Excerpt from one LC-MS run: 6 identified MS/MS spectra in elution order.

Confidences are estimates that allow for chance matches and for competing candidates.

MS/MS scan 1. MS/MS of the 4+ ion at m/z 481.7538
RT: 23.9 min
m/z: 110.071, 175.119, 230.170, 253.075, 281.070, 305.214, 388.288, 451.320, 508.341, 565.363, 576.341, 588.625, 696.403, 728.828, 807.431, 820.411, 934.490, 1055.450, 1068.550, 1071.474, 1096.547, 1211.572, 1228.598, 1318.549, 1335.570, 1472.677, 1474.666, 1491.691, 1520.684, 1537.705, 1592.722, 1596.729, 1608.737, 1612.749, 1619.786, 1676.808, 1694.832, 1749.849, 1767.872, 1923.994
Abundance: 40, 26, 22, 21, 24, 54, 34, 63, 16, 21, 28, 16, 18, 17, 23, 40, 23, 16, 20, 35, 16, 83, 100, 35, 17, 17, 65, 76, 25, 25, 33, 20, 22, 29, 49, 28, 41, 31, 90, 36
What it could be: {"[TMTpro]-RDEDRHDMNK[TMTpro]": 0.99}
PTMs: a TMTpro tag on the N-terminus and a TMTpro tag on K10; Error: -0.9 ppm; Backbone bonds with an ion: 5 of 9; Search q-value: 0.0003; Protein match: U5 small nuclear ribonucleoprotein 200 kDa helicase (Snrnp200, Q6P4T2); Protein positions: 74-83; Species: Mus musculus
Fragment assignments: 451.320 (y1) | 565.363 (y2) | 696.403 (y3) | 576.341 (b2) | 820.411 (b4) | 1228.598 (b7) | 1096.547 (b6-17) | 1211.572 (b7-17) | 728.828 (b9-17^2) | 1923.994 (parent) | 110.071 (immonium H) | 305.214 (whole tag)

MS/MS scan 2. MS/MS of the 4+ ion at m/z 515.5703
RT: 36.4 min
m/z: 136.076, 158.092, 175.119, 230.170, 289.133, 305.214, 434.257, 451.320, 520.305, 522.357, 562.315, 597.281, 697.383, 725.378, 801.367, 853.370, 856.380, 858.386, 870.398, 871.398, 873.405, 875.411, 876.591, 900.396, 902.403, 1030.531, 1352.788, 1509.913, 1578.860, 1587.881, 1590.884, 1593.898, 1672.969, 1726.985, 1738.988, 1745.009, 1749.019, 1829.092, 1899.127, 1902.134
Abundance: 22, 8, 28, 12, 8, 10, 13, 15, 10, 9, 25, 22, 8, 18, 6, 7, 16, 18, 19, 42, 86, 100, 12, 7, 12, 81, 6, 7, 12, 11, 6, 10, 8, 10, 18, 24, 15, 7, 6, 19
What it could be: {"[TMTpro]-RK[TMTpro]PQQQYAK[TMTpro]": 0.90}
PTMs: a TMTpro tag on the N-terminus, a TMTpro tag on K2 and a TMTpro tag on K9; Error: +0.1 ppm; Backbone bonds with an ion: 2 of 8; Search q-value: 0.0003; Protein match: Thioredoxin-related transmembrane protein 1 (Tmx1, Q8VBT0); Protein positions: 212-220; Species: Mus musculus
Fragment assignments: 451.320 (y1) | 522.357 (y2) | 876.591 (b2-17) | 136.076 (immonium Y) | 305.214 (whole tag)

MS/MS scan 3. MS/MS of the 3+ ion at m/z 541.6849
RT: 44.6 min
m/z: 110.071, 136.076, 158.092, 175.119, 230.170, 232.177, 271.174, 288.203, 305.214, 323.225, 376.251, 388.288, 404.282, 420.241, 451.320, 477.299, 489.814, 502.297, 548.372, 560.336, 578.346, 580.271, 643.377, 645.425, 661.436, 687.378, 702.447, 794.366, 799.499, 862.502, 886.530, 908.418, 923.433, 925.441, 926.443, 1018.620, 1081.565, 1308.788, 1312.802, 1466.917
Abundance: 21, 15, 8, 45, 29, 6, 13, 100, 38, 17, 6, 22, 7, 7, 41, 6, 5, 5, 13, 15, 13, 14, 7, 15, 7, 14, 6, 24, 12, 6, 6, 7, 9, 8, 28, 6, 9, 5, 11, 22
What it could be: {"[TMTpro]-K[TMTpro]SPGPPK[TMTpro]": 0.99}
PTMs: a TMTpro tag on the N-terminus, a TMTpro tag on K1 and a TMTpro tag on K7; Error: -0.5 ppm; Backbone bonds with an ion: 6 of 6; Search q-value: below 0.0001; Protein match: Phosphatase and actin regulator (Phactr2, B1AVP0); Protein positions: 171-177; Species: Mus musculus
Fragment assignments: 451.320 (y1) | 548.372 (y2) | 645.425 (y3) | 702.447 (y4) | 799.499 (y5) | 886.530 (y6) | 489.814 (b4^2) | 305.214 (whole tag)

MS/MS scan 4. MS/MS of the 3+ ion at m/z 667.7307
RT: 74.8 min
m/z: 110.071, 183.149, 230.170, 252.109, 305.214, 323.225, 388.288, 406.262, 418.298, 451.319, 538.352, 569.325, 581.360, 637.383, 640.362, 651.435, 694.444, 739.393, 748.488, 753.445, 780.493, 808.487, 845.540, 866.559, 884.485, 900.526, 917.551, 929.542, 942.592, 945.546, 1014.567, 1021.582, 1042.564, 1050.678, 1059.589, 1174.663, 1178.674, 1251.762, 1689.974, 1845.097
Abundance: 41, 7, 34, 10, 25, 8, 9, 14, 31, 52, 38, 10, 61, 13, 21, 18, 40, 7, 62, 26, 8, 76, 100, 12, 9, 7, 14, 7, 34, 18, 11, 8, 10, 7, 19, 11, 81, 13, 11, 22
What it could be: {"[TMTpro]-LYINHNPPPLSK[TMTpro]": 0.99}
PTMs: a TMTpro tag on the N-terminus and a TMTpro tag on K12; Error: -0.1 ppm; Backbone bonds with an ion: 11 of 11; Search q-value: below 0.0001; Protein match: THO complex subunit 2 (Thoc2, B1AZI6); Protein positions: 1438-1449; Species: Mus musculus
Fragment assignments: 451.319 (y1) | 538.352 (y2) | 651.435 (y3) | 748.488 (y4) | 845.540 (y5) | 942.592 (y6) | 418.298 (b1) | 581.360 (b2) | 694.444 (b3) | 808.487 (b4) | 945.546 (b5) | 1059.589 (b6) | 1042.564 (b6-17) | 780.493 (a4) | 917.551 (a5) | 252.109 (internal NH) | 110.071 (immonium H) | 305.214 (whole tag)

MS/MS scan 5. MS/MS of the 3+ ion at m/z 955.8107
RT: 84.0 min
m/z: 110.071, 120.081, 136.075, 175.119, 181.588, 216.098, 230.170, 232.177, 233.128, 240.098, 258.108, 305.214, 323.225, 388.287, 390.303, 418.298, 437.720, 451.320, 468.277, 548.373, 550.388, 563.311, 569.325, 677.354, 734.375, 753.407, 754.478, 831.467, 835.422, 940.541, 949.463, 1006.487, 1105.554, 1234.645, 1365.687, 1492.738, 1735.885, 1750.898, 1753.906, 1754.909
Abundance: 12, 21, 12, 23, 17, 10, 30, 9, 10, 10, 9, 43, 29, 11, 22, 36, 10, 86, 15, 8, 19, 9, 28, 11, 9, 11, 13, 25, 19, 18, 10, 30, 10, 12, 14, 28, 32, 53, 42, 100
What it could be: {"[TMTpro]-GGGSGGGTGGGVTEEQEGFADGFVK[TMTpro]": 0.90}
PTMs: a TMTpro tag on the N-terminus and a TMTpro tag on K25; Error: +1.0 ppm; Backbone bonds with an ion: 11 of 24; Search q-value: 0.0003; Protein match: Transcription factor JunB (Junb, P09450); Protein positions: 114-138; Species: Mus musculus
Fragment assignments: 451.320 (y1) | 550.388 (y2) | 754.478 (y4) | 940.541 (y6) | 563.311 (b4) | 677.354 (b6) | 734.375 (b7) | 835.422 (b8) | 949.463 (b10) | 1006.487 (b11) | 1105.554 (b12) | 216.098 (internal GGT) | 120.081 (immonium F) | 305.214 (whole tag)

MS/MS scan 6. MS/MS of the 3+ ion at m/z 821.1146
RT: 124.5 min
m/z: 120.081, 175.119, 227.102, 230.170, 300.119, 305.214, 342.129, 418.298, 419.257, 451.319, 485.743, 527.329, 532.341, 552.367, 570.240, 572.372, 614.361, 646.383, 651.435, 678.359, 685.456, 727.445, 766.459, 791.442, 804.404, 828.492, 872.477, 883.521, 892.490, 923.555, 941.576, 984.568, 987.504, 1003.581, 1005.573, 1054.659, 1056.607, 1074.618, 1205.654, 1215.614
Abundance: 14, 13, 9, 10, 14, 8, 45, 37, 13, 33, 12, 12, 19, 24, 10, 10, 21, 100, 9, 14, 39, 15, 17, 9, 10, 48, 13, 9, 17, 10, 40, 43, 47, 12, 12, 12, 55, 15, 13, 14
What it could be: {"[TMTpro]-NLNPEDIDQLITISGM[Oxidation]VIR": 0.99}
PTMs: a TMTpro tag on the N-terminus and oxidation on M16; Error: +0.0 ppm; Backbone bonds with an ion: 11 of 18; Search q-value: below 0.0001; Protein match: DNA replication licensing factor MCM4 (Mcm4, P49717); Protein positions: 272-290; Species: Mus musculus
Fragment assignments: 175.119 (y1) | 678.359 (y6) | 791.442 (y7) | 892.490 (y8) | 1005.573 (y9) | 419.257 (b1) | 532.341 (b2) | 646.383 (b3) | 872.477 (b5) | 987.504 (b6) | 1215.614 (b8) | 527.329 (y5-64) | 614.361 (y6-64) | 727.445 (y7-64) | 828.492 (y8-64) | 941.576 (y9-64) | 1054.659 (y10-64) | 342.129 (internal PED) | 570.240 (internal PEDID) | 305.214 (whole tag)
Apparently also in the isolation window: [TMTpro]-LPGISETAMIFAGVDVTK[TMTpro] [z=3] - 451.319 (y1) | 552.367 (y2) | 572.372 (b3) | 651.435 (y3) | 685.456 (b4) | 766.459 (y4)

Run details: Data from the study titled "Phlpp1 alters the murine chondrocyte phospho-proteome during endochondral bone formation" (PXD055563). The sample comes from Mus musculus. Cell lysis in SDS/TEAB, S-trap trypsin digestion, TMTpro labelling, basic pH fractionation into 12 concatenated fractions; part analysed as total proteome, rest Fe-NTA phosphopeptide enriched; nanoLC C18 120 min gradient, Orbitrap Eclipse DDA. Recorded for this sample: material: chondrocytes; extract: total protein (unenriched); fraction: 06. Proteins were cut into peptides with trypsin.